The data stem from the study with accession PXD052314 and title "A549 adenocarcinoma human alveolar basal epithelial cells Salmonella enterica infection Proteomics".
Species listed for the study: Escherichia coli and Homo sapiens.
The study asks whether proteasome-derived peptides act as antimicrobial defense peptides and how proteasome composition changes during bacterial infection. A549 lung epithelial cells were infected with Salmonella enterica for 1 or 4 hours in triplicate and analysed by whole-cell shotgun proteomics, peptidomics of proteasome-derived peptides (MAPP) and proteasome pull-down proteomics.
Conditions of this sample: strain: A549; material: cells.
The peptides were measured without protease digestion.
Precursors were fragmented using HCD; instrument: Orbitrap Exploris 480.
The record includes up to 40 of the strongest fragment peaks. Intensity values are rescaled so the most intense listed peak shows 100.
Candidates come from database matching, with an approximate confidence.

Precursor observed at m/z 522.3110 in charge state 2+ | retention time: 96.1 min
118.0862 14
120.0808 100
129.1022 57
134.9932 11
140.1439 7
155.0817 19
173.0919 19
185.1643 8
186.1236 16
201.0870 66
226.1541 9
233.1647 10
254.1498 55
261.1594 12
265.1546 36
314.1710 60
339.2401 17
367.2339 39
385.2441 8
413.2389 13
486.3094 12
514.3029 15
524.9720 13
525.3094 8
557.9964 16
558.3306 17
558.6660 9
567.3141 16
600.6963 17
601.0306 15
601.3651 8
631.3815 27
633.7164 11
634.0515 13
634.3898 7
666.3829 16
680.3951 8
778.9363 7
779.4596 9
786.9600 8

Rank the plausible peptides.
AELVPGVLFV (very strong, 99%)

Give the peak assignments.
118.0862: y1, 120.0808: immonium F, 155.0817: int(PG), 173.0919: a2, 201.0870: b2, 233.1647: int(LF-CO), 254.1498: int(VPG), 261.1594: int(LF), 265.1546: y2, 314.1710: b3, 367.2339: int(LVPG), 385.2441: a4, 413.2389: b4, 514.3029: int(PGVLF), 567.3141: b6, 631.3815: y6, 666.3829: b7, 779.4596: b8

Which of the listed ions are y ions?
y1, y2 and y6.